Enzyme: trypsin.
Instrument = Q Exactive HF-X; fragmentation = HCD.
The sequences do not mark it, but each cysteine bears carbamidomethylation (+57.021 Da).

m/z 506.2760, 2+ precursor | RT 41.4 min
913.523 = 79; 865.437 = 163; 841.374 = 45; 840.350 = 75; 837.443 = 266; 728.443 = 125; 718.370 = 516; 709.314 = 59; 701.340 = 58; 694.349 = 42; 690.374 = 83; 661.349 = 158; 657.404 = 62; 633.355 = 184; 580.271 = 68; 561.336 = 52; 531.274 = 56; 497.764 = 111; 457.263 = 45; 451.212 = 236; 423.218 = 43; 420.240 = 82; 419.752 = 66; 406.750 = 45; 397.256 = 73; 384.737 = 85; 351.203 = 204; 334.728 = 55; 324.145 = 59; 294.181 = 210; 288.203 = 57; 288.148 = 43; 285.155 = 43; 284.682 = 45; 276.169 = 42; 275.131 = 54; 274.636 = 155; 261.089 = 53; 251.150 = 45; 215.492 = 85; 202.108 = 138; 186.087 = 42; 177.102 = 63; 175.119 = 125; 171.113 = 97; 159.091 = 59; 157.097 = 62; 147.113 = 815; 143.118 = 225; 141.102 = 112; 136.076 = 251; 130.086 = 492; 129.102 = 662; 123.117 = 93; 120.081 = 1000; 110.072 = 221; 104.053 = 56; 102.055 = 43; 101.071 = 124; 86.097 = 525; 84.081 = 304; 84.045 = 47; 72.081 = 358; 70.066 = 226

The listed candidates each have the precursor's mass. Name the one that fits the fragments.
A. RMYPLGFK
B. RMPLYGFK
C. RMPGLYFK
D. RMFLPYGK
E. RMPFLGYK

A, which is RMYPLGFK.

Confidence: 99%
Assigned peaks: immonium F at 120.08, y1 at 147.11, y1-H2O at 129.10, immonium L/I at 86.10, b6 at 718.37, y1-NH3 at 130.09, immonium K-NH3 at 84.08, a7 at 837.44, immonium Y at 136.08, b3 at 451.21, immonium P at 70.07, LG-CO internal at 143.12, y2 at 294.18, y3 at 351.20, a5 at 633.36, b7 at 865.44, b5 at 661.35, b4(2+) at 274.64, precursor-NH3(2+) at 497.76, LG internal at 171.11, a6 at 690.37, b6-NH3 at 701.34, immonium M at 104.05, y5 at 561.34, b2 at 288.15, a3 at 423.22, y2-H2O at 276.17
Looks chimeric with: VGQAFLHLK, 2+, precursor 506.80. Ions: b2 at 157.10, b3 at 285.16, y3 at 397.26, y5 at 657.40, y6 at 728.44, y8 at 913.52